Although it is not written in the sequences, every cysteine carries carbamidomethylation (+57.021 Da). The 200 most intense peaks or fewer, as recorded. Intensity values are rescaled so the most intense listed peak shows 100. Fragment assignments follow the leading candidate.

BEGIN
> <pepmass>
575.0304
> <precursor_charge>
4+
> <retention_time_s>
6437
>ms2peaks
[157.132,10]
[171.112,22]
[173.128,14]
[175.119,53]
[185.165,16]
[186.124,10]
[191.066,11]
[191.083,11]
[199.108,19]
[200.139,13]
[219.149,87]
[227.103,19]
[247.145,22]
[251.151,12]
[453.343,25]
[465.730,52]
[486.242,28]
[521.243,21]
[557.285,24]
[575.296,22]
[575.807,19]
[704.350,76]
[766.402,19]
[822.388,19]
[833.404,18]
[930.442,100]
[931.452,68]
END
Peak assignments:
930.442  y(8)
219.149  a(2)
704.350  y(6)
931.452  y(8) M+1
175.119  y(1)
465.730  y(8)^2
486.242  y(4)
557.285  y(5)
247.145  b(2)
171.112  GL internal
521.243  y(9)-H2O^2
227.103  EP internal
199.108  EP-CO internal
833.404  y(7)
251.151  HL internal
Likeliest peptide: FVENHLNDVGLEPEFASHSR (90%)
Chemical formula: C101H149N29O33 | Share of listed intensity explained: 77% | Cleavages seen: 7 of 19 | Residues whose order the peaks leave open: F1-V2, E3-E12, S17-S19

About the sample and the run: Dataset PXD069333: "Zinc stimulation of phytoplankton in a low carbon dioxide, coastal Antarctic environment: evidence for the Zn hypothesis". Proteins were subjected to digestion with trypsin. Acquired on Orbitrap Fusion.